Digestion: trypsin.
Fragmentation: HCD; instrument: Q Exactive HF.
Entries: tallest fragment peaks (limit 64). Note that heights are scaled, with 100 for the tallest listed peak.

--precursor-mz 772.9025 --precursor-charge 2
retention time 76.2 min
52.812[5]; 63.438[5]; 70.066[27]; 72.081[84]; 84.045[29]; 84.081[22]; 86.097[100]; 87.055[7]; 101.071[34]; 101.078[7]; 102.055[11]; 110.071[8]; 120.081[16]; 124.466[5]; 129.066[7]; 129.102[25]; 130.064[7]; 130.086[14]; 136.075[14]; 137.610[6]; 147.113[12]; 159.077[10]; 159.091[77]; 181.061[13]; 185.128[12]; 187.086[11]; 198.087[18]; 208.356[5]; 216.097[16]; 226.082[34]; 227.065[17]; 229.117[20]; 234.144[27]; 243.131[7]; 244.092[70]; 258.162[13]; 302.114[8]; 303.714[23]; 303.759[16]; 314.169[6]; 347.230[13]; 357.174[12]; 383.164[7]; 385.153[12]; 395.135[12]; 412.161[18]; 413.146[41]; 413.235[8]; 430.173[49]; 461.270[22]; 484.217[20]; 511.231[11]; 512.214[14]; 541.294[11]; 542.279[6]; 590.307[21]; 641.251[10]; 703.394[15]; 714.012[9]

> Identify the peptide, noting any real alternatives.
QDWVELAIENLSK
Conf.: near certain

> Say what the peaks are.
72.081 is immonium V | 84.045 is immonium E-18 | 84.081 is immonium K-17 | 86.097 is immonium L/I | 87.055 is immonium N | 101.071 is a1 | 102.055 is immonium E | 129.102 is y1-18 | 130.086 is y1-17 | 147.113 is y1 | 159.091 is immonium W | 185.128 is LA internal | 216.097 is a2 | 226.082 is b2-18 | 227.065 is b2-17 | 229.117 is VE internal | 234.144 is y2 | 243.131 is EL internal | 244.092 is b2 | 302.114 is DW internal | 314.169 is ELA internal | 347.230 is y3 | 357.174 is IEN internal | 412.161 is b3-18 | 413.146 is b3-17 | 413.235 is VELA internal | 430.173 is b3 | 461.270 is y4 | 511.231 is b4-18 | 512.214 is b4-17 | 590.307 is y5 | 641.251 is b5-17 | 703.394 is y6

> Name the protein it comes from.
DNA helicase IV (HelD) (R53137_KAKDMLNK_00975, A0ABM9MW83), residues 401 to 413 (not unique: other genes encoding it, 1).

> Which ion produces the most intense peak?
The signal at m/z 86.097 is annotated immonium L/I: the immonium ion of leucine or isoleucine.